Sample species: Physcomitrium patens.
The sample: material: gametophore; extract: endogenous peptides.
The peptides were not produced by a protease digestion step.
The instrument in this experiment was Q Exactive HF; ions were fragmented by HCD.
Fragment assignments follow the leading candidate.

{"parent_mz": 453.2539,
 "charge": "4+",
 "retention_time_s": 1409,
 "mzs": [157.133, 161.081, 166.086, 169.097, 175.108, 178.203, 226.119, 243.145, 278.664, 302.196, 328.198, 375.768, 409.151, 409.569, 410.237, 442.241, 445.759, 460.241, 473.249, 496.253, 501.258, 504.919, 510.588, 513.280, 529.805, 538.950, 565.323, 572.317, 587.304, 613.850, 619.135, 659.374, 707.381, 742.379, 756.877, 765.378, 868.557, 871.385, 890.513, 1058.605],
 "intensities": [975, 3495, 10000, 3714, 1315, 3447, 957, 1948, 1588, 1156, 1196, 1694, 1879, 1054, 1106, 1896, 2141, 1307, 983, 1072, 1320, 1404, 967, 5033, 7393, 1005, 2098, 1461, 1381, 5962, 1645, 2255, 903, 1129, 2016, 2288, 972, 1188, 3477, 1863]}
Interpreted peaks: [(890.513, "y8"), (445.759, "y8++"), (1058.605, "y10 +PA"), (529.805, "y10++"), (565.323, "y11++ +A"), (613.850, "y12++ +P"), (409.569, "y12+++"), (442.241, "b5"), (513.280, "b6 +A"), (496.253, "b6-NH3"), (328.198, "int KGAA")]
Likeliest peptide: ANKGAAAPAPAPKKSGFNL 90%
Elemental formula: C81H132N24O23 | Theoretical neutral mass: 1808.9897 Da | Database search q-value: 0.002 | Protein: Thylakoid soluble phosphoprotein TSP9 (LOC112293990, A0A7I3YYL0) | Protein positions: 156-174 | Species: Physcomitrium patens | Measured neutral mass: 1808.986 Da | Residues whose order the peaks leave open: A1-A5, P10-A11, P12-L19